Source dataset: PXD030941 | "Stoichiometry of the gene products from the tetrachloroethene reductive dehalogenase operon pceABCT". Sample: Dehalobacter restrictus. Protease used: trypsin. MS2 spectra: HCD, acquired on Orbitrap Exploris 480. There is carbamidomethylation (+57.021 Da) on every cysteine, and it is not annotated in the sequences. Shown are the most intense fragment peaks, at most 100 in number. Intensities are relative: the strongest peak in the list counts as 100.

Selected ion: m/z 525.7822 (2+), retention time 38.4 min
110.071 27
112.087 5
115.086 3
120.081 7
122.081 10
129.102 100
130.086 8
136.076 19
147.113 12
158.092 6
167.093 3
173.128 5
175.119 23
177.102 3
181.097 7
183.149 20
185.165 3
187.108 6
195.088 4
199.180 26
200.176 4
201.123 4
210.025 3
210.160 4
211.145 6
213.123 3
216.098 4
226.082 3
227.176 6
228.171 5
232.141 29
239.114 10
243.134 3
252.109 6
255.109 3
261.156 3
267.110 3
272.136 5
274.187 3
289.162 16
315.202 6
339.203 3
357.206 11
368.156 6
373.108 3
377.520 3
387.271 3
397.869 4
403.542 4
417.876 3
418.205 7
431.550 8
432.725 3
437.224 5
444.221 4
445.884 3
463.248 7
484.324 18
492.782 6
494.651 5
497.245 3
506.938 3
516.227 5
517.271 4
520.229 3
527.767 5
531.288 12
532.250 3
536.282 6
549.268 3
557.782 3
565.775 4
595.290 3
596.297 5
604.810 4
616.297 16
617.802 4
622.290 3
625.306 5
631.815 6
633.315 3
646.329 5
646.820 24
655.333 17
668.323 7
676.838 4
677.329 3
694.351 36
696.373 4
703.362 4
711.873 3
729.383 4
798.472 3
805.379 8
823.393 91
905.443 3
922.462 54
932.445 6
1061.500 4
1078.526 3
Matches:
  KVEYLENR | 99%
Mods: none | Elemental formula: C46H75N13O15 | Share of listed intensity explained: 34% | Bond coverage: 7 of 7 | Source protein: Transcription-repair-coupling factor (mfd, A0A857DFR2) | Organism: Dehalobacter restrictus
Peak labels:
112.087 → imm R-NH3
136.076 → imm Y
158.092 → y1-NH3
175.119 → y1
200.176 → a2
210.160 → b2-H2O
211.145 → b2-NH3
228.171 → b2
272.136 → y2-NH3
289.162 → y2
339.203 → b3-H2O
418.205 → y3
517.271 → p-NH3++
531.288 → y4
677.329 → y5-NH3
694.351 → y5
805.379 → y6-H2O
823.393 → y6
905.443 → y7-NH3
922.462 → y7